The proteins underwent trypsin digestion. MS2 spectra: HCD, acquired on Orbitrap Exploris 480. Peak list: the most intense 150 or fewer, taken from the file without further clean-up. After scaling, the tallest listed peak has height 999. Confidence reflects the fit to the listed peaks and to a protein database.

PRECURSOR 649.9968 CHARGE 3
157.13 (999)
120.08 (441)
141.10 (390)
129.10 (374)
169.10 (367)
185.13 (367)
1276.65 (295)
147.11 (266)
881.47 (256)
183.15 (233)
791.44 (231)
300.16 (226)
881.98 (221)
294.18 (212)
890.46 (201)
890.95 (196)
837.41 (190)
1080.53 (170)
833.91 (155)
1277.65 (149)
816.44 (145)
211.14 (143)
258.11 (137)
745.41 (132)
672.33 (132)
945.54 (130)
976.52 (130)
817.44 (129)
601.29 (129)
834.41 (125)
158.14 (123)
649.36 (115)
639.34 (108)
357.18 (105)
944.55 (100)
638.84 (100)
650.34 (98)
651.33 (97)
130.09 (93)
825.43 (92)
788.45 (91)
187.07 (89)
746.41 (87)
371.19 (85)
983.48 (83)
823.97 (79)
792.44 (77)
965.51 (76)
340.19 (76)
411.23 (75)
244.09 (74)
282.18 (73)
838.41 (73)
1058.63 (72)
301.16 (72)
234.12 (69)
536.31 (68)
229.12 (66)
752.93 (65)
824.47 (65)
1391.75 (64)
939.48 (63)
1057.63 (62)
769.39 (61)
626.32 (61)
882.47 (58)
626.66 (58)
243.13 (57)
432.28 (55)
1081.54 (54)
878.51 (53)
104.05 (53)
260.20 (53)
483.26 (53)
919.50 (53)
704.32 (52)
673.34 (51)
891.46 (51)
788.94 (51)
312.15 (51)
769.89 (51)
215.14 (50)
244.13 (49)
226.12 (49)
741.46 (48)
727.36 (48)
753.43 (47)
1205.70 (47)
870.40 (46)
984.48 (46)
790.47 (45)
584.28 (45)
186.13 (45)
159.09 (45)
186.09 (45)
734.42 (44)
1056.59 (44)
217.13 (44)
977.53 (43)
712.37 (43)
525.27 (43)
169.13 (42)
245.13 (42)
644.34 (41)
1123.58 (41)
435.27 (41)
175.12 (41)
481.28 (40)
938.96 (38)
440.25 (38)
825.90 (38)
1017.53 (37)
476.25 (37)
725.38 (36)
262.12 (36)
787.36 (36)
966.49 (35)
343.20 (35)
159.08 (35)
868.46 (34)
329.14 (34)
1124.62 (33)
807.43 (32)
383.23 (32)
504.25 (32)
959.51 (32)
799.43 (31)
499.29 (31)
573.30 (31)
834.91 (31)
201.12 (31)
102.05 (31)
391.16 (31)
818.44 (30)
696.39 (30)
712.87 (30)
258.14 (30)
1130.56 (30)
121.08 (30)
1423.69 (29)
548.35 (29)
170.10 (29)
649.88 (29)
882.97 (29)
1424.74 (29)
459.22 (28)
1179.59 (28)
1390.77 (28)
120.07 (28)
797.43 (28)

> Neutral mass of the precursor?
Evaluating 3 × (m/z − 1.00728) gives 1946.969 Da.

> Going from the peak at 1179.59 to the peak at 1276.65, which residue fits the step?
The gap is 97.06, which matches proline (P), residue mass 97.05.

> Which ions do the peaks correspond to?
147.11 [y1], 294.18 [y2], 536.31 [y4], 837.41 [y6], 965.51 [y7], 483.26 [y7++], 1080.53 [y8], 1179.59 [y9], 1276.65 [y10], 638.84 [y10++], 712.37 [y11++], 833.91 [y13++], 890.46 [y14++], 626.32 [y15+++], 169.10 [b2], 282.18 [b3], 411.23 [b4], 525.27 [b5], 672.33 [b6], 769.39 [b7], 868.46 [b8], 983.48 [b9], 129.10 [y1-H2O], 130.09 [y1-NH3], 141.10 [a2], 383.23 [a4], 644.34 [a6], 312.15 [internal-PVD], 340.19 [internal-PLE], 343.20 [internal-VDK], 357.18 [internal-LEN], 391.16 [internal-ENF], 440.25 [internal-PVDK], 459.22 [internal-FPVD], 504.25 [internal-LENF], 102.05 [immonium E], 120.08 [immonium F], 159.09 [immonium W], 121.08 [immonium F iso1], 170.10 [b2 iso1], 626.66 [y15+++ iso1], 639.34 [y10++ iso1], 673.34 [b6 iso1], 712.87 [y11++ iso1], 834.41 [y13++ iso1], 834.91 [y13++ iso2], 838.41 [y6 iso1], 984.48 [b9 iso1], 1081.54 [y8 iso1], 1277.65 [y10 iso1]

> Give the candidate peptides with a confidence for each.
* APLENFPVDKWDEIFK - very strong, 99%
Probably mixed in: ALDAAIDAFLKAPTDATLK [z=3] - 185.13 [b2], 260.20 [y2], 300.16 [b3], 371.19 [b4], 432.28 [y4], 745.41 [y7], 816.44 [y8], 944.55 [y9], 1057.63 [y10]